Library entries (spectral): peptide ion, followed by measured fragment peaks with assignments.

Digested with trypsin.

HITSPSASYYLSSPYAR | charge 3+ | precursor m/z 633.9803
251.148 3 b2
297.149 4
326.173 3
359.675 4
360.186 4
369.189 5
383.189 9
389.183 6
409.170 3 int SASY
410.244 4
414.215 4
417.226 4
427.200 5
439.226 3 b4
473.222 4
481.227 4
488.220 4
489.244 4 y4-NH3
492.205 5
506.274 16 y4
523.240 3
569.783 4
578.308 3
581.322 4
582.307 3
593.304 18 y5
596.289 5
601.821 7
602.315 8
603.329 10
605.303 27 b6-H2O
610.273 4
623.308 8 b6
632.316 3
654.245 3
666.358 5 a7
667.349 4
669.278 3
670.805 4
677.309 4
680.333 100 y6
694.351 3 b7
705.340 4
747.328 4
747.396 3
753.373 7
753.394 12
763.368 46 b8-H2O
775.405 7 y7-H2O
776.379 4 y7-NH3
781.382 33 b8
793.422 63 y7
867.474 5
903.410 5
916.399 4
916.458 4
926.425 19 b9-H2O
926.474 4
945.452 15
956.487 26 y8
966.516 6
1081.551 30
1089.506 3 b10-H2O
1107.511 4 b10
Estimated probability: 0.99